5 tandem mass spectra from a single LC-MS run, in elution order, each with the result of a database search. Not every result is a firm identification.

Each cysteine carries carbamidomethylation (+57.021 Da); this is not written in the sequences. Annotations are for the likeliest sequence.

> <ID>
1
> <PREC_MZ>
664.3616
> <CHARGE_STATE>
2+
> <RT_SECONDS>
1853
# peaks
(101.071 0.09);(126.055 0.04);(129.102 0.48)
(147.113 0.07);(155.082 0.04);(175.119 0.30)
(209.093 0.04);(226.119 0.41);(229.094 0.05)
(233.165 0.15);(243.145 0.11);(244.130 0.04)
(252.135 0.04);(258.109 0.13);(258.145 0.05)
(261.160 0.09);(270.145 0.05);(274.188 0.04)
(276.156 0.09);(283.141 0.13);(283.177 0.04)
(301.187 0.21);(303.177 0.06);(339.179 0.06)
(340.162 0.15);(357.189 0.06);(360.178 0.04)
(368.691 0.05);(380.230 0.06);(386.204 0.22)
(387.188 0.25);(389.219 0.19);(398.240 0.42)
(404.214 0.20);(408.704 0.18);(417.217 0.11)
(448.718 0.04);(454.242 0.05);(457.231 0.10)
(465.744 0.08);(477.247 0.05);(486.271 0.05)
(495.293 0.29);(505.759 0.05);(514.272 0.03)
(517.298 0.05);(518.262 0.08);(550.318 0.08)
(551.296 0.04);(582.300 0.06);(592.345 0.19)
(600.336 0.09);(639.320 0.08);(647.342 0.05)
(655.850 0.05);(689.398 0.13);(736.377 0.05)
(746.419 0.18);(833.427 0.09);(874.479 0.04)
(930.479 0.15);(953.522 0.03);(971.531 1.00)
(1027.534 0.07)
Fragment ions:
147.113: y1+ +K
301.187: y3+ +PG
398.240: y4+ +P
495.293: y5+ +P
592.345: y6+ +P
689.398: y7+ +P
746.419: y8+ +G
874.479: y9+ +Q
971.531: y10+ +P
486.271: y10++
550.318: y11++ +K
229.094: b3+ +GGN
357.189: b4+ +K
454.242: b5+ +P
582.300: b6+ +Q
639.320: b7+ +G
736.377: b8+ +P
368.691: b8++
833.427: b9+ +P
417.217: b9++
930.479: b10+ +P
465.744: b10++
1027.534: b11+ +P
514.272: b11++
129.102: y1-H2O+
283.177: y3-H2O+
380.230: y4-H2O+
339.179: b4-H2O+
340.162: b4-NH3+
360.178: b8-NH3++
408.704: b9-NH3++
457.231: b10-NH3++
505.759: b11-NH3++
655.850: prec-NH3++
155.082: internal GP
226.119: internal PQ
243.145: internal NK
252.135: internal GPP
283.141: internal PQG
389.219: internal PPPP
477.247: internal PQGPP
101.071: imm. Q
Top hit: GGNKPQGPPPPPGK (near certain)
Intensity explained: 74% | Backbone bonds with an ion: 10 of 13 | Protein match: Basic salivary proline-rich protein 1 (PRB1, P04280)

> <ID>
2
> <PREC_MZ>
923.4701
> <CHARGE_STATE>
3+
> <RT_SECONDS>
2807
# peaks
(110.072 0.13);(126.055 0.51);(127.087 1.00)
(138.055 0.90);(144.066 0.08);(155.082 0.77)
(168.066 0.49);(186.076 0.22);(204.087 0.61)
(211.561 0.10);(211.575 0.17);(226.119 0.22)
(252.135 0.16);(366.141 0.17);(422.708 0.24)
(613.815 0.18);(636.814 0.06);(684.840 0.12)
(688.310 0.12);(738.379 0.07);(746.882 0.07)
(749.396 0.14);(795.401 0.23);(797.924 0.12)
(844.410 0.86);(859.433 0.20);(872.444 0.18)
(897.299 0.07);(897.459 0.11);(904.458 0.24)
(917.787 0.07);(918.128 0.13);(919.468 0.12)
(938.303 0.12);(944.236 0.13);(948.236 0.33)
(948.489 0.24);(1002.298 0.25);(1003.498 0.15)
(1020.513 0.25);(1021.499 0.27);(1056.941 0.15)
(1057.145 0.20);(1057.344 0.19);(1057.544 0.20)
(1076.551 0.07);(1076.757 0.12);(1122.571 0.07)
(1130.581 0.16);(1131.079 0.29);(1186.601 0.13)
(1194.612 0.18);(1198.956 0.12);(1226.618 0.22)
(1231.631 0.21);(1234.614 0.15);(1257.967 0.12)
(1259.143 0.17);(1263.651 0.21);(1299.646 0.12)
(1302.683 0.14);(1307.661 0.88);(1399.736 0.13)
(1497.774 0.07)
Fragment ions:
738.379: y7+
795.401: y8+ +G
1020.513: y10+ +PQ
1302.683: y13+ +PGK
1399.736: y14+ +P
1130.581: y23++
1194.612: y24++ +Q
1259.143: y25++ +Q(+0.98)
1307.661: y26++ +P
904.458: y27+++ +P
155.082: b2+ +GP
252.135: b3+ +P
636.814: b13++
127.087: a2+
917.787: prec-NH3+++
918.128: prec-NH3+++ 13C
1131.079: y23++ 13C
Top hit: GPPQ(+0.98)QGGNRPQGPPPPGKPQGPPPQGDK (toss-up); else GPPQQGGNRPQGPPPPGKPQ(+0.98)GPPPQGDK (long shot); else GPPQQGGN(+0.98)RPQGPPPPGKPQGPPPQGDK (long shot); else GPPQQGGNRPQ(+0.98)GPPPPGKPQGPPPQGDK (long shot)
Positional isomers that this scan does not fully resolve.
Protein match: Basic salivary proline-rich protein 1 (PRB1, P04280)

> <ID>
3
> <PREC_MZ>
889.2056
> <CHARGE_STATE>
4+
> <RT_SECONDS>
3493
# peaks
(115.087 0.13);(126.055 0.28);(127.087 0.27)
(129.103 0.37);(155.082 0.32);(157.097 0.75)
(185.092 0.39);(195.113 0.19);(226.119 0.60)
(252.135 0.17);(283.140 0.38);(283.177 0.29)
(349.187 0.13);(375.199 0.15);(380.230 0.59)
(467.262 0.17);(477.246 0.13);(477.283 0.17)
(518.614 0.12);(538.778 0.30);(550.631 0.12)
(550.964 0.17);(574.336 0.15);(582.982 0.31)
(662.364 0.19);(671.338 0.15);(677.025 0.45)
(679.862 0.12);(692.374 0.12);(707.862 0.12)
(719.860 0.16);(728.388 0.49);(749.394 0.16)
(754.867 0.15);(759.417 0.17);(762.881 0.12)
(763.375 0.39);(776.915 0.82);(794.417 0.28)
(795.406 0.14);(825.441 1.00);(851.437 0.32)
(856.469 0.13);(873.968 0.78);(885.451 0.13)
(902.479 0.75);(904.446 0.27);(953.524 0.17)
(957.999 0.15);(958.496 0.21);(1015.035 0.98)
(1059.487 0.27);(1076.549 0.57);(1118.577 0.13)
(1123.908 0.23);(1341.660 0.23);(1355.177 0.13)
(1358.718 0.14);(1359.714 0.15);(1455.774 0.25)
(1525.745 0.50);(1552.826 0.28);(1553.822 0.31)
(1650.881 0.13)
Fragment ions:
375.199: y4+
252.135: y5++ +Q
349.187: y7++ +PP
794.417: y8+ +P
851.437: y9+ +G
1076.549: y11+ +PQ
538.778: y11++
1358.718: y14+ +PGK
679.862: y14++
1455.774: y15+ +P
728.388: y15++
1552.826: y16+ +P
776.915: y16++
825.441: y17++ +P
550.631: y17+++
873.968: y18++ +P
582.982: y18+++
902.479: y19++ +G
1015.035: y21++ +PQ
677.025: y21+++
1123.908: y35+++
185.092: b2+ +SP
467.262: b5+ +PGK
692.374: b7+ +PQ
749.394: b8+ +G
1525.745: b16+
763.375: b16++
904.446: b19++ +PQG
129.103: y1-H2O+
957.999: y20-NH3++
754.867: b16-NH3++
157.097: a2+
127.087: internal PG-CO
155.082: internal PG
195.113: internal PP
226.119: internal PQ
283.140: internal PQG
283.177: internal PGK
380.230: internal PPGK
477.246: internal PQGPP
477.283: internal PPGKP
574.336: internal PPPPGK
550.964: y17+++ 13C
958.496: y20-NH3++ 13C
1359.714: y14+ 13C
1553.822: y16+ 13C
Top hit: SPPGKPQGPPPQGGNQ(+0.98)PQGPPPPPGKPQGPPPQGGNK (long shot); else SPPGKPQGPPPQGGN(+0.98)QPQGPPPPPGKPQGPPPQGGNK (long shot); else SPPGKPQGPPPQ(+0.98)GGNQPQGPPPPPGKPQGPPPQGGNK (long shot)
Positional isomers that this scan does not fully resolve.

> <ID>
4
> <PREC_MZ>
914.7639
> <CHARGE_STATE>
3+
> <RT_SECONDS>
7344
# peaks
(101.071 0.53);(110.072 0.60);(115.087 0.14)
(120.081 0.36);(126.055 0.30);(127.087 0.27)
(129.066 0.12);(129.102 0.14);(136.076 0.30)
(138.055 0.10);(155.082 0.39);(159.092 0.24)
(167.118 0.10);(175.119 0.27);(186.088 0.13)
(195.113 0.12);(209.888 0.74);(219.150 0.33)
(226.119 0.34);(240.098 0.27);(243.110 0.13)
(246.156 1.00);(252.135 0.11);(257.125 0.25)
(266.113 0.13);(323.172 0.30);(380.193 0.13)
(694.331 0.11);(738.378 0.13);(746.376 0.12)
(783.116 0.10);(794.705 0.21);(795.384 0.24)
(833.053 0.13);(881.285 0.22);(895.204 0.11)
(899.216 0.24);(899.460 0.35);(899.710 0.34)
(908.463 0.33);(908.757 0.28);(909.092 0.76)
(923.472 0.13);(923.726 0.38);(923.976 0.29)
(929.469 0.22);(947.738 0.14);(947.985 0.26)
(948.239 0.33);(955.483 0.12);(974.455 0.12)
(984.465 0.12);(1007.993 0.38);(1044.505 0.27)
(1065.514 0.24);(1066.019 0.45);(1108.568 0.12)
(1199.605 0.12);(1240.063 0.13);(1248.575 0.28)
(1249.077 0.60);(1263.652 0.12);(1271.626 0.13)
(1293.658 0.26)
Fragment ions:
175.119: y1+ +R
246.156: y2+ +A
694.331: y5+ +FWD
795.384: y6+ +T
908.463: y7+ +L
1108.568: y9+ +SI
1293.658: y12+ +GGA
1007.993: y19++
1065.514: y20++ +D
1248.575: y23++ +DNH
974.455: b19++
1249.077: b23++
1240.063: b23-H2O++
219.150: a2+
908.757: prec-H2O+++
909.092: prec-NH3+++
186.088: internal GAG
243.110: internal GAGG
257.125: internal AGGA
110.072: imm. H
120.081: imm. F
159.092: imm. W
1066.019: y20++ 13C
Top hit: FVDNHDNQ(+0.98)RGHGAGGASILTFWDAR (toss-up); else FVDNHDN(+0.98)QRGHGAGGASILTFWDAR (long shot)
Positional isomers that this scan does not fully resolve.

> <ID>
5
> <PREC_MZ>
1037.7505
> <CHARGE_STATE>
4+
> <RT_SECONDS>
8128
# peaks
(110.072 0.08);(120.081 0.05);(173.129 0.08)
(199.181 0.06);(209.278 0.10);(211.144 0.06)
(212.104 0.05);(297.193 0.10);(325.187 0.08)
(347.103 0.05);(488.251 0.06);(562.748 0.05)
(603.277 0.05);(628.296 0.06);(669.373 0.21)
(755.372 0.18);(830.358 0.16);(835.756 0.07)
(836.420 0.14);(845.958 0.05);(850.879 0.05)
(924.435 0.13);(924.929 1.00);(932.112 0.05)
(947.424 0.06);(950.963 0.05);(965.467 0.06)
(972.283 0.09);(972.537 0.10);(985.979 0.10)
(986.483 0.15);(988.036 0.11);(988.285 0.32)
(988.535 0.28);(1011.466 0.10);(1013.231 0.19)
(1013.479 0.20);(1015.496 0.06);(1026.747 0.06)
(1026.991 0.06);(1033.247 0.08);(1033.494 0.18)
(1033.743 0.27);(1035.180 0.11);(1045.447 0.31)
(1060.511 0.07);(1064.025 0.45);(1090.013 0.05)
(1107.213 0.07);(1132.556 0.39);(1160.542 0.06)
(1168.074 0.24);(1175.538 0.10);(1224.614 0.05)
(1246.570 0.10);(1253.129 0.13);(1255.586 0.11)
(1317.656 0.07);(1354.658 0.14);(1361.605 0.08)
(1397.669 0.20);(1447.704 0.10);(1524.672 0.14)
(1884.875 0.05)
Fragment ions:
669.373: y5+
985.979: y18++
1064.025: y20++ +GV
1132.556: y21++ +H
755.372: y21+++
1168.074: y22++ +A
1224.614: y23++ +L
1253.129: y24++ +G
835.756: y24+++
1317.656: y25++ +E
1397.669: y26++ +C
932.112: y26+++
1035.180: y29+++ +PLV
830.358: b8+
1045.447: b11+ +GGT
1255.586: b13+ +PL
628.296: b13++
1354.658: b14+ +V
850.879: b17++ +CEG
1884.875: b19+ +LA
1011.466: b20++ +H
1160.542: b35+++
1447.704: y13-H2O+
562.748: b12-H2O++
1033.247: prec-H2O++++
1033.494: prec-NH3++++
211.144: internal PL
347.103: internal CEG
110.072: imm. H
120.081: imm. F
986.483: y18++ 13C
1033.743: prec-NH3++++ 13C
Top hit: RGGICNGDGGTPLVCEGLAHGVASFSLGPCGRGPDFFTRV (very likely)
Intensity explained: 51% | Backbone bonds with an ion: 12 of 39 | Protein match: Azurocidin (AZU1, P20160)

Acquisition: This sample is of Homo sapiens origin. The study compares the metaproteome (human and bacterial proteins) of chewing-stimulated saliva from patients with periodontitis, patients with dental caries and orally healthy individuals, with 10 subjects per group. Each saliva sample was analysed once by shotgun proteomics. The sample: material: stimulated saliva; extract: LysC and trypsin digest; method: nano-LC C18 reversed phase, Q Exactive HF, top12 DDA HCD. Fragmentation by HCD.